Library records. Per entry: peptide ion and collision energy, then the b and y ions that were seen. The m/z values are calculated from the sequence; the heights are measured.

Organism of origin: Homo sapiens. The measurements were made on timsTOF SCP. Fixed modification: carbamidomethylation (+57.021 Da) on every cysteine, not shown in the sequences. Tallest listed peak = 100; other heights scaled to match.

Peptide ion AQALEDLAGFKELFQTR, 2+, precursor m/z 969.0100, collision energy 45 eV
271.140/72.3 <b3>
276.167/54.6 <y2>
384.224/100.0 <b4>
404.225/68.1 <y3>
513.267/40.3 <b5>
551.294/27.7 <y4>
628.294/35.3 <b6>
664.378/20.2 <y5>
741.378/38.6 <b7>
793.420/10.1 <y6>
921.515/21.9 <y7>
1016.505/37.8 <b10>
1068.584/19.3 <y8>
1125.605/16.0 <y9>
1144.600/34.4 <b11>
1196.642/7.6 <y10>

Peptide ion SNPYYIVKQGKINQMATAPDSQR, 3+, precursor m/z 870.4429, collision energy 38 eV
390.210/92.0 <y3>
462.198/33.3 <b4>
602.289/69.3 <y5>
609.780/100.0 <y11++>
625.262/50.7 <b5>
673.326/32.0 <y6>
696.388/45.3 <b12++>
738.346/70.7 <b6>
758.880/66.7 <y14++>
774.374/45.3 <y7>
837.414/86.7 <b7>
845.411/82.7 <y8>
886.957/41.3 <y16++>
976.452/100.0 <y9>
993.033/32.0 <y18++>

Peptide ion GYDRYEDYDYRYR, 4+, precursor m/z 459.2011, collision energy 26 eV
329.177/100.0 <y4++>
338.182/22.4 <y2>
386.690/35.9 <y5++>
468.222/52.4 <y6++>
492.220/13.1 <b4>
525.736/33.1 <y7++>
590.257/22.8 <y8++>
671.789/20.0 <y9++>
772.374/3.1 <y5>

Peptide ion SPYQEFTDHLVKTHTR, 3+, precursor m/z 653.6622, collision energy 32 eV
348.155/76.8 <b3>
413.226/46.5 <y3>
427.764/45.2 <y7++>
476.214/70.9 <b4>
496.293/37.4 <y8++>
514.273/40.0 <y4>
553.233/30.3 <b9++>
553.807/5.8 <y9++>
604.331/100.0 <y10++>
605.257/32.9 <b5>
642.368/94.2 <y5>
677.865/41.3 <y11++>
741.437/40.6 <y6>
742.386/63.2 <y12++>
752.325/38.7 <b6>
806.416/93.6 <y13++>
842.410/23.9 <b14++>
854.521/28.4 <y7>
887.947/29.0 <y14++>
968.400/14.8 <b8>

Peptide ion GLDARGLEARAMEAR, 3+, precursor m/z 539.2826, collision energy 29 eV
246.156/7.6 <y2>
286.140/49.1 <b3>
375.199/70.4 <y3>
402.711/72.0 <y7++>
506.239/28.0 <y4>
520.286/48.3 <b10++>
523.774/46.6 <y9++>
552.285/100.0 <y10++>
555.804/37.3 <b11++>
577.276/93.2 <y5>
683.383/18.6 <b7>
685.846/27.1 <b13++>
812.426/42.4 <b8>
883.463/51.7 <b9>

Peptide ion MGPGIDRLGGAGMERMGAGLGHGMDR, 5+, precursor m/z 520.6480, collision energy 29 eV
290.146/25.9 <y2>
308.137/100.0 <y5++>
421.186/11.1 <y3>
478.208/94.2 <y4>
485.730/42.3 <y10++>
551.250/24.3 <y11++>
615.267/29.6 <y5>
629.301/48.1 <y12++>
672.288/34.9 <y6>
787.853/11.6 <y15++>
842.394/49.2 <y8>
880.393/24.3 <y18++>

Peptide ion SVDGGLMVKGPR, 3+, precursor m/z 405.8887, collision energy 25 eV
272.172/73.5 <y2>
329.193/46.2 <y3>
400.744/58.3 <y7++>
457.288/44.7 <y4>
457.766/33.3 <y9++>
515.279/100.0 <y10++>
521.273/44.7 <b11++>
556.357/45.5 <y5>
687.397/56.1 <y6>
857.503/37.1 <y8>
914.524/15.1 <y9>

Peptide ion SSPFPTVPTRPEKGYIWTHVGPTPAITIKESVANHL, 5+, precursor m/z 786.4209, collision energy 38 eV
269.161/29.1 <y2>
272.124/67.4 <b3>
383.204/62.8 <y3>
385.196/74.4 <y7++>
419.193/100.0 <b4>
449.243/86.0 <y8++>
454.241/41.9 <y4>
516.245/72.1 <b5>
553.309/59.3 <y5>
584.311/54.6 <b11++>
612.851/75.6 <y11++>
617.293/64.0 <b6>
640.341/79.1 <y6>
696.896/62.8 <y13++>
716.361/34.9 <b7>
769.384/47.7 <y7>
795.946/66.3 <y15++>
873.991/70.9 <y17++>
879.465/53.5 <b16++>
897.479/62.8 <y8>
914.462/26.7 <b9>
942.521/53.5 <y18++>
972.504/12.8 <b17++>
1010.563/60.4 <y9>
1167.616/46.5 <b11>

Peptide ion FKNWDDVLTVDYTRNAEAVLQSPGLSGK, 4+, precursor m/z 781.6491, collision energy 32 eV
291.166/47.8 <y3>
558.325/10.8 <y6>
560.277/100.0 <b9++>
645.357/58.5 <y7>
773.415/44.1 <y8>
886.499/40.6 <y9>
953.487/53.2 <y18++>
1119.547/16.2 <b9>

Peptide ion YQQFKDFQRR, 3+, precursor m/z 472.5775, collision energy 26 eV
230.143/9.1 <y3++>
292.129/15.3 <b2>
303.677/37.6 <y4++>
331.220/4.8 <y2>
361.191/29.0 <y5++>
420.188/8.6 <b3>
425.238/23.7 <y6++>
459.279/8.9 <y3>
498.772/44.4 <y7++>
543.256/2.7 <b8++>
562.802/100.0 <y8++>
606.347/20.4 <y4>
621.307/3.8 <b9++>
626.831/50.9 <y9++>
721.374/7.6 <y5>
810.378/4.6 <b6>
849.469/3.8 <y6>
996.537/6.8 <y7>

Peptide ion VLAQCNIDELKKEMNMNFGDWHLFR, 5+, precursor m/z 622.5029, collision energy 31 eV
213.160/42.0 <b2>
322.187/100.0 <y2>
379.708/74.8 <y5++>
412.255/28.6 <b4>
435.271/52.1 <y3>
437.222/71.4 <y6++>
465.733/84.0 <y7++>
539.267/71.4 <y8++>
572.330/33.6 <y4>
596.288/84.0 <y9++>
686.329/50.4 <b6>
718.830/68.1 <y11++>
758.410/38.6 <y5>
771.403/8.4 <b13++>
873.437/27.7 <y6>
930.458/42.8 <y7>
1077.526/43.7 <y8>

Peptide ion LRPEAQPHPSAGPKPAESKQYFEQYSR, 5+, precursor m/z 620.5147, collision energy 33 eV
270.192/58.3 <b2>
284.166/54.3 <b5++>
348.195/37.0 <b6++>
425.214/32.3 <y3>
465.251/68.5 <b8++>
496.288/35.4 <b4>
496.727/63.0 <y7++>
553.273/63.8 <y4>
557.294/100.0 <b10++>
560.757/49.6 <y8++>
567.325/34.6 <b5>
592.812/19.7 <b11++>
621.323/66.2 <b12++>
668.320/52.7 <y10++>
669.849/45.7 <b13++>
682.315/63.0 <y5>
695.383/67.7 <b6>
733.897/89.0 <b14++>
816.886/55.1 <y13++>
829.384/43.3 <y6>
929.495/40.9 <b8>
990.026/55.9 <b19++>
992.447/40.2 <y7>
1120.506/48.0 <y8>

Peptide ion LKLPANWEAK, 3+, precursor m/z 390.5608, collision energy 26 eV
242.186/68.4 <b2>
347.193/100.0 <y3>
355.270/29.0 <b3>
452.323/61.9 <b4>
533.272/82.9 <y4>
647.315/27.6 <y5>

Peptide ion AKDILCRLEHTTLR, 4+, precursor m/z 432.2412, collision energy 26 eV
288.203/49.6 <y2>
314.182/59.9 <y5++>
315.166/69.3 <b3>
389.251/62.2 <y3>
490.298/49.6 <y4>
550.300/15.0 <b9++>
593.311/100.0 <y9++>
627.357/21.3 <y5>
649.854/44.9 <y10++>
706.396/63.8 <y11++>
756.400/33.9 <y6>
763.909/31.5 <y12++>
869.484/55.9 <y7>